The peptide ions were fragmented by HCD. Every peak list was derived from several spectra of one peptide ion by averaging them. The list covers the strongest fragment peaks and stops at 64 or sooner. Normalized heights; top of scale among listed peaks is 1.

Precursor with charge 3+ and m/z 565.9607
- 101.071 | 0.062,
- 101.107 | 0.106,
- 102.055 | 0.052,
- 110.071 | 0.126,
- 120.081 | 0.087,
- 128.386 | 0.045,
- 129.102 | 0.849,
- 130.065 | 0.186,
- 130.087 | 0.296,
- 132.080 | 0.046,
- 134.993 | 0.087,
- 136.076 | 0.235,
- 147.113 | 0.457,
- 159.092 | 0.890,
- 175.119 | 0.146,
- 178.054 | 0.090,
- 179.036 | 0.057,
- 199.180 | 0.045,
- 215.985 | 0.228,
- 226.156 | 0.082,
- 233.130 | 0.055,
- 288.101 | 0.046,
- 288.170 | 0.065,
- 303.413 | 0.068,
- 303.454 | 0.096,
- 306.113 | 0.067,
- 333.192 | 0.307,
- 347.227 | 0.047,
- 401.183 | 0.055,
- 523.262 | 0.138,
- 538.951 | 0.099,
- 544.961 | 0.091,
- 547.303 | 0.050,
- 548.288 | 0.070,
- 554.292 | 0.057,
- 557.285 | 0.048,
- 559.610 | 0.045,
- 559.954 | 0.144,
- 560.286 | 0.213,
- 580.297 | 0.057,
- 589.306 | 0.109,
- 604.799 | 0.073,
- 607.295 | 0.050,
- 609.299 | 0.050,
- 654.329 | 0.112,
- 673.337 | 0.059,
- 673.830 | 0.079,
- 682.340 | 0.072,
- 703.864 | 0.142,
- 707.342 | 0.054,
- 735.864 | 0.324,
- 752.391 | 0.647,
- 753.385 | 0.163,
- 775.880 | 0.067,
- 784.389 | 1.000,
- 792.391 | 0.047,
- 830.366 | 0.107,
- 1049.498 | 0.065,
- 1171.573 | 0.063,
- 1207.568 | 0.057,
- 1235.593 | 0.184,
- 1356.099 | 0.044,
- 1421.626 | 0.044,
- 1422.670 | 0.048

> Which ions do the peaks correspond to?
147.113 [y1 +K] | 333.192 [y2 +W] | 707.342 [y5 +STW] | 604.799 [y9²⁺] | 654.329 [y10²⁺ +V] | 735.864 [y11²⁺ +Y] | 784.389 [y12²⁺ +P] | 523.262 [y12³⁺] | 226.156 [b2 +KP] | 589.306 [b10²⁺] | 682.340 [b11²⁺ +W] | 129.102 [y1-H2O] | 130.087 [y1-NH3] | 703.864 [y11-CH4SO²⁺] | 752.391 [y12-CH4SO²⁺] | 775.880 [y12-NH3²⁺] | 580.297 [b10-H2O²⁺] | 673.337 [b11-H2O²⁺] | 673.830 [b11-NH3²⁺] | 101.107 [a1] | 559.954 [p-H2O³⁺] | 560.286 [p-NH3³⁺] | 136.076 [immonium Y] | 159.092 [immonium W]

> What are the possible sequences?
KPYVRPM[Oxidation]TSTWWK
Confidence: secure